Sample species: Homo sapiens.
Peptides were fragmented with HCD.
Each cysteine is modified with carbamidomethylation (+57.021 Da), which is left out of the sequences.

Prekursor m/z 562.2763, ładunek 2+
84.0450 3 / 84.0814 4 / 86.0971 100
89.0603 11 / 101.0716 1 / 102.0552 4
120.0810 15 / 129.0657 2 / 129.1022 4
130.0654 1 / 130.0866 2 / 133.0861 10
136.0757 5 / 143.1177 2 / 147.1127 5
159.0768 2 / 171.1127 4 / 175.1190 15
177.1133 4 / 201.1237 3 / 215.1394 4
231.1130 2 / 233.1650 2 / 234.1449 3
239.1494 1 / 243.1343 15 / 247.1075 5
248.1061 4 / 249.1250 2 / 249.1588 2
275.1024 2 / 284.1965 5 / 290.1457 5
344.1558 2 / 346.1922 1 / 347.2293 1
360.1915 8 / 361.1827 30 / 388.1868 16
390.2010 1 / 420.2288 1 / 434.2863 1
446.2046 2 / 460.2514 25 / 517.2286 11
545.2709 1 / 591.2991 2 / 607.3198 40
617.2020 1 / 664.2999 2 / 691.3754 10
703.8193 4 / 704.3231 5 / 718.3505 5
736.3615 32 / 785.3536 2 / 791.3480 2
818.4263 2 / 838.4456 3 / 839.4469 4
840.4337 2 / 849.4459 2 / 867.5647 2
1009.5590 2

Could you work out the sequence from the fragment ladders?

Precursor at m/z 562.2763 and 2+, hence neutral mass 1122.538 Da.

The y ions, taken from the C-terminus, build up from water plus a proton (19.018):
y1 175.1190: +156.1012 = R
y2 290.1457: +115.0267 = D
y3 361.1827: +71.0370 = A
y4 460.2514: +99.0687 = V
y5 607.3198: +147.0684 = F
y6 736.3615: +129.0417 = E
y7 849.4459: +113.0844 = L/I
What remains between the final y ion and the whole peptide (MH+)? 274.10 = a mass that would fit H + H

b fragments, read from the N-terminus, starting with one proton (1.007):
b ion 275.1024: +274.0951 = residues left unassigned
b ion 388.1868: +113.0844 = L/I
b ion 517.2286: +129.0418 = E
b ion 664.2999: +147.0713 = F

Result: [274.0951]LEFVADR, incomplete where a mass is shown. L stands for leucine or isoleucine, which have the same mass.

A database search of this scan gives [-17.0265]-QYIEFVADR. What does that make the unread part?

[-17.0265]-QY weighs 274.095, for the gap of 274.0951.
The peptide's calculated mass is 1122.535 Da.

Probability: 99%
Ions assigned: 175.1190 [y1], 290.1457 [y2], 361.1827 [y3], 460.2514 [y4], 607.3198 [y5], 736.3615 [y6], 849.4459 [y7], 275.1024 [b2], 388.1868 [b3], 517.2286 [b4], 664.2999 [b5], 344.1558 [y3-NH3], 718.3505 [y6-H2O], 84.0450 [a1], 247.1075 [a2], 360.1915 [a3], 143.1177 [internal VA-CO], 171.1127 [internal VA], 215.1394 [internal IE-CO], 243.1343 [internal IE], 390.2010 [internal IEF], 86.0971 [imm(L/I)], 101.0716 [imm(Q)], 102.0552 [imm(E)], 120.0810 [imm(F)], 136.0757 [imm(Y)]